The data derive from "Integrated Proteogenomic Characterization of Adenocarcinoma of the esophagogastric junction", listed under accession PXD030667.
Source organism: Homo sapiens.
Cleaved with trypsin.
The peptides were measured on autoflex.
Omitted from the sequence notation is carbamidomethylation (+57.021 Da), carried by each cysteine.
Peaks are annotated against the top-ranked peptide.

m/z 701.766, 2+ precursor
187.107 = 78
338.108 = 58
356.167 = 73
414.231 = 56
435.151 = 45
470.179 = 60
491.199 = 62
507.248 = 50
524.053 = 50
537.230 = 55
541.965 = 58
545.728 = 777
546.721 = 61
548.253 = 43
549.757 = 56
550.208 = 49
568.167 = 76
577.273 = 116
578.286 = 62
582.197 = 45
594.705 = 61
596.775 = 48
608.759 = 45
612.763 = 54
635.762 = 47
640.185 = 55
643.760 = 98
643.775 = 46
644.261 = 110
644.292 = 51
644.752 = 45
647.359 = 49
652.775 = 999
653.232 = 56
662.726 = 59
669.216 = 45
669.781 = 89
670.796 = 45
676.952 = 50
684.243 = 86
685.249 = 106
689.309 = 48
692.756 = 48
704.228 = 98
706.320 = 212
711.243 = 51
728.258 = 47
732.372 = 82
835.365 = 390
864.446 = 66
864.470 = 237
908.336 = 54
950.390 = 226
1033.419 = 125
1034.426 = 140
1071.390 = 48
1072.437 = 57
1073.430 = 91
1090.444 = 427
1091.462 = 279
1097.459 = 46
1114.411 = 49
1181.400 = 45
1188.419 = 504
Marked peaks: 577.273 = y5, 706.320 = y6, 835.365 = y7, 950.390 = y8, 1188.419 = y10, 594.705 = y10^2, 644.261 = y11^2, 568.167 = b5, 689.309 = y6-NH3, 1033.419 = y9-H3PO4, 1090.444 = y10-H3PO4, 545.728 = y10-H3PO4^2, 470.179 = b5-H3PO4, 728.258 = b7-H3PO4, 187.107 = a2, 652.775 = p-H3PO4^2, 692.756 = p-H2O^2, 338.108 = internal VGT[Phospho], 1034.426 = y9-H3PO4 iso1
Best match: DVGT[Phospho]DEEEETAK (firm)
Share of listed intensity explained: 60%
Bond coverage: 6 of 11
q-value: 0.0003
Source protein: Endoplasmin (HSP90B1, P14625)
Residues: 783-794
Taxon: Homo sapiens
Precursor neutral mass: 1401.517 Da
Order not shown by the fragments: G3-T4, E8-K12